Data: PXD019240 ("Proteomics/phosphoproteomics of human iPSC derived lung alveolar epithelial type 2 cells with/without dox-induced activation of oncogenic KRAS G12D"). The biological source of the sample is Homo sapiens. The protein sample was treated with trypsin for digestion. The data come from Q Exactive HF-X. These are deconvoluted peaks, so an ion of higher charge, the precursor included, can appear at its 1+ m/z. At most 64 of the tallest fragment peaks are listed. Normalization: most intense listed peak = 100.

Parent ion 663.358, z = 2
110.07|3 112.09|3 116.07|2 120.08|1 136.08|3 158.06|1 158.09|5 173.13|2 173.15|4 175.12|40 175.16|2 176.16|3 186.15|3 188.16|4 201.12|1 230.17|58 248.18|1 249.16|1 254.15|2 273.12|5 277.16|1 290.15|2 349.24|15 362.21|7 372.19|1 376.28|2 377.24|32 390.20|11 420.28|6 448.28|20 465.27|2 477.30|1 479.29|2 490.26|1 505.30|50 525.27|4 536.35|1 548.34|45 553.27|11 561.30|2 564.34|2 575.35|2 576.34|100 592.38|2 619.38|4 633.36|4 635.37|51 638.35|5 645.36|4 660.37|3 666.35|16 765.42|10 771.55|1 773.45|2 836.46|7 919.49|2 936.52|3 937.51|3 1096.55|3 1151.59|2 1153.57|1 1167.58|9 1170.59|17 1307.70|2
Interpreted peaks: 175.12: y1 | 290.15: y2 | 490.26: y4 | 561.30: y5 | 660.37: y6 | 773.45: y7 | 936.52: y8 | 390.20: b1 | 553.27: b2 | 666.35: b3 | 765.42: b4 | 836.46: b5 | 937.51: b6 | 1151.59: b8 | 158.09: y1-NH3 | 273.12: y2-NH3 | 372.19: y3-NH3 | 919.49: b6-H2O | 362.21: a1 | 525.27: a2 | 638.35: a3 | 112.09: immonium R-NH3 | 136.08: immonium Y | 230.17: intact tag
Call: (+229.16)-C(+57.02)YIVATVDR
Posterior probability: 0.99
PTMs: a TMT 6/10/11-plex tag on the N-terminus and carbamidomethylation on C1 | Chemical formula: C55[13C]4H97N14[15N]O17S | Calculated monoisotopic mass: 1324.7012 Da | From protein: rRNA-processing protein FCF1 homolog (FCF1, Q9Y324) | Residues: 154-162 | Precursor neutral mass: 1324.701 Da